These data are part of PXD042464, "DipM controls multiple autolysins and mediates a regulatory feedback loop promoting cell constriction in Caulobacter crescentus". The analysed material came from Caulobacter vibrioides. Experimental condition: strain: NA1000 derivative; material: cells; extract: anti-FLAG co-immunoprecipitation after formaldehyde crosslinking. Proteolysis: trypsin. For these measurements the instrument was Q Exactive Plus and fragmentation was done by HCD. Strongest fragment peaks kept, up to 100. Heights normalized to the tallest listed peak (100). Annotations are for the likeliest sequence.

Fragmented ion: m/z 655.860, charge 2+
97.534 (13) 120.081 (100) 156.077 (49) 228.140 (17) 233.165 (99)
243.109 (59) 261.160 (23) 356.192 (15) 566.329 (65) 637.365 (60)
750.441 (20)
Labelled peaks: y_1 +H (156.077), y_2 +S (243.109), y_3 +I (356.192), y_5 +PL (566.329), y_6 +A (637.365), b_2 +LF (261.160), a_2 (233.165), immonium F (120.081)
Top hit: LFDGQLAPLISH
Chance of being right: 99%
Modified residues: none
Backbone bonds with an ion: 6 of 11
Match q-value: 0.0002
Protein match: Beta-lactamase repressor (CCNA_01578, A0A0H3C9S9)
Location: 85-96
Species: Caulobacter vibrioides
Specificity: one end was not made by the enzyme
Order taken from the database: L1-F2, D3-L6, P8-L9